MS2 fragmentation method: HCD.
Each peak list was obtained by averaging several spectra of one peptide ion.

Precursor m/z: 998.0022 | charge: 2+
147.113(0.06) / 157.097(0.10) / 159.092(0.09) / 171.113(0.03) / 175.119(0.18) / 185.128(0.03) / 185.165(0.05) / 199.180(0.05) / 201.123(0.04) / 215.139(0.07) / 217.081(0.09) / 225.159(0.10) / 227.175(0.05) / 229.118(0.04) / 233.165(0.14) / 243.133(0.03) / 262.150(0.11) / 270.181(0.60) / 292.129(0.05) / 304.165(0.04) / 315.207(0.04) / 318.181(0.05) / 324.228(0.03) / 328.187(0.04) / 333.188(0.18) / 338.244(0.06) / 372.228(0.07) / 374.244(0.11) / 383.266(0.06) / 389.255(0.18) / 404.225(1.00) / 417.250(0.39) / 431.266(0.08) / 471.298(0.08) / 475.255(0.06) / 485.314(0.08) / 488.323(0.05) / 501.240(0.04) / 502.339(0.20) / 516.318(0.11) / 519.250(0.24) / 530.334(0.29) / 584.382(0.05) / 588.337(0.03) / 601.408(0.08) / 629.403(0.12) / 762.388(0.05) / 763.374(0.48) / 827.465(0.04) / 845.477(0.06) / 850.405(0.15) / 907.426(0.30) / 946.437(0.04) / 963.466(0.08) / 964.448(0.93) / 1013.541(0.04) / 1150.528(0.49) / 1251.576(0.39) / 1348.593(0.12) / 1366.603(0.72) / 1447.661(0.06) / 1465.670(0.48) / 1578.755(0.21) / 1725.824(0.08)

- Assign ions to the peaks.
  175.119 is y1; 262.150 is y2; 333.188 is y3; 404.225 is y4; 519.250 is y5; 763.374 is y7; 850.405 is y8; 907.426 is y9; 964.448 is y10; 1150.528 is y11; 1251.576 is y12; 1366.603 is y13; 1465.670 is y14; 1578.755 is y15; 1725.824 is y16; 157.097 is b2; 270.181 is b3; 417.250 is b4; 530.334 is b5; 629.403 is b6; 845.477 is b8; 501.240 is y5-H2O; 946.437 is y10-H2O; 1348.593 is y13-H2O; 1447.661 is y14-H2O; 827.465 is b8-H2O; 1013.541 is b9-H2O; 389.255 is a4; 502.339 is a5; 601.408 is a6; 217.081 is internal DT; 328.187 is internal LVD; 374.244 is internal LFL; 475.255 is internal FLVD; 159.092 is immonium W

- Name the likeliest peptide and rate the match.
  GVLFLVDTWGGSPFN(deam)AASR (0.99)

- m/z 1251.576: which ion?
  The signal at m/z 1251.576 is annotated y12: the last 12 residues (TWGGSPFNAASR), charge 1+.

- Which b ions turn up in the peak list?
  b2, b3, b4, b5, b6 and b8.